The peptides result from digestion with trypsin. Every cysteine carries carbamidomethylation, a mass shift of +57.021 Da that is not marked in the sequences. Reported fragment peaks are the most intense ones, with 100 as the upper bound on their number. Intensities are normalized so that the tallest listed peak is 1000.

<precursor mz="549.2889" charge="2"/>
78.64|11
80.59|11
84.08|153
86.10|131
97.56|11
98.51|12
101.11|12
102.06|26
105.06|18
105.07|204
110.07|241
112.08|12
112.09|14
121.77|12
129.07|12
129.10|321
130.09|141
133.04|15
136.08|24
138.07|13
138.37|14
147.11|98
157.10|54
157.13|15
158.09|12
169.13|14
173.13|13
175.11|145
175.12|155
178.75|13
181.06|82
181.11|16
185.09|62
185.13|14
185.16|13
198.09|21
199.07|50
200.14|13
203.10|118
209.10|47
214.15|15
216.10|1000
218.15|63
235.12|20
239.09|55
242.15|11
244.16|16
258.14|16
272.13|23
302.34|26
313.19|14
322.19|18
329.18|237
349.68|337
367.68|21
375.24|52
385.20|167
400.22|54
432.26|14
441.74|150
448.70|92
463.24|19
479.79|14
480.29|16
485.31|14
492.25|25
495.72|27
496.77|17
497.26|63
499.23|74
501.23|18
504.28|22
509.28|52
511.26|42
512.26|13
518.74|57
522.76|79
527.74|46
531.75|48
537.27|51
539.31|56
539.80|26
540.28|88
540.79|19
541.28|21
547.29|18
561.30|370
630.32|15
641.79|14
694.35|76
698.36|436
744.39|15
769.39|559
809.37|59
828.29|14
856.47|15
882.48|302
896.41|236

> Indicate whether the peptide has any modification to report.
No, nothing to report.

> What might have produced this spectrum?
SQIAHGETVR
Confidence: 99%

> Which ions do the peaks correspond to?
86.10 imm L/I | 102.06 imm E | 110.07 imm H | 112.09 imm R-NH3 | 157.13 IA-CO internal | 158.09 y1-NH3 | 175.12 y1 | 181.11 AH-CO internal | 185.13 IA internal | 198.09 b2-H2O | 199.07 b2-NH3 | 209.10 AH internal | 214.15 QI-CO internal | 216.10 b2 | 242.15 QI internal | 313.19 QIA internal | 322.19 IAH internal | 329.18 b3 | 349.68 y6++ | 375.24 y3 | 385.20 y7++ | 400.22 b4 | 441.74 y8++ | 497.26 y9-NH3++ | 504.28 y4 | 509.28 a5 | 537.27 b5 | 540.28 parent-H2O++ | 561.30 y5 | 698.36 y6 | 769.39 y7 | 882.48 y8

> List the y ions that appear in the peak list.
y1, y3, y4, y5, y6, y7 and y8.